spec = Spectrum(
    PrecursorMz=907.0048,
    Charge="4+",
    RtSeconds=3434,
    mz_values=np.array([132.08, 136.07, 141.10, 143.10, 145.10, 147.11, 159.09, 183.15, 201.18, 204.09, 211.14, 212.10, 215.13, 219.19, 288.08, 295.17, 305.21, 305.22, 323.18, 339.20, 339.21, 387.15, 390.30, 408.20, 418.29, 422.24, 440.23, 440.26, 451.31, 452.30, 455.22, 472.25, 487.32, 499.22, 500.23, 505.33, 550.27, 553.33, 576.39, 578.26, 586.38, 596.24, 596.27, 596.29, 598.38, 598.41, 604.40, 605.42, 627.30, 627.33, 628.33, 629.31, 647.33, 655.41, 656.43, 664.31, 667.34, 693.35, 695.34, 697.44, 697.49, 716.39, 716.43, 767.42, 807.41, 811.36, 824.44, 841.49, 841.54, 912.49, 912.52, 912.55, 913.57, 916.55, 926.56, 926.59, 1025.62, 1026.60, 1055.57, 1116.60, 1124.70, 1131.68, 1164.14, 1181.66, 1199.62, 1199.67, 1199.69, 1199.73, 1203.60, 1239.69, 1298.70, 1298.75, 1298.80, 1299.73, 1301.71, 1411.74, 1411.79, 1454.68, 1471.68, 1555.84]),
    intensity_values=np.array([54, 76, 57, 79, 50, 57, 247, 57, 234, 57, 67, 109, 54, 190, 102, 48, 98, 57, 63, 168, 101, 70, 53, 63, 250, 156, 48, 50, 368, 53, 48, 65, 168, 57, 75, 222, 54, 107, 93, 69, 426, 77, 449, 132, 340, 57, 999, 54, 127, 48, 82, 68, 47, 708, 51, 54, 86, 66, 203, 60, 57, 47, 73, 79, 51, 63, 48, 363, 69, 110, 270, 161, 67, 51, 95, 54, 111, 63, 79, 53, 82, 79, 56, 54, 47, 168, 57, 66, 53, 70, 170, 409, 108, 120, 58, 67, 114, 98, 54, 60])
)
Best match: [iTRAQ8plex]-ISVPPQTGDVPLQTLYSLN[Deamidated]GDVIAWGFK[iTRAQ8plex] 0.75; else [iTRAQ8plex]-ISVPPQTGDVPLQTLYSLNGDVIAWGFK[iTRAQ8plex] selected as M+1 0.15
A deamidated peptide is hard to tell from a heavier isotope of the unmodified one.
Precursor neutral mass: 3623.990 Da
Fragment assignments (first sequence): 159.09 imm. W | 211.14 internal-PL | 387.15 internal-N[Deamidated]GDV | 390.30 a1 | 418.29 b1 | 422.24 internal-VPPQ | 451.31 y1 | 487.32 b2-H2O | 499.22 internal-PQTGD | 505.33 b2 | 553.33 internal-PLQTL | 576.39 a3 | 586.38 b3-H2O | 596.27 internal-PPQTGD | 598.38 y2 | 604.40 b3 | 655.41 y3 | 841.49 y4 | 912.52 y5 | 926.56 b6 | 1025.62 y6 | 1124.70 y7 | 1164.14 y18²⁺ | 1181.66 b9-H2O | 1199.67 b9 | 1239.69 y8 | 1298.75 b10 | 1411.74 y10

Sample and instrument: The specimen is from Arachis hypogaea. Recorded for this sample: run type: fraction series; material: shell; extract: high-pH reversed-phase peptide fraction; itraq channels: mixed treatment conditions. The proteins had been digested by trypsin. Which instrument? TripleTOF 5600.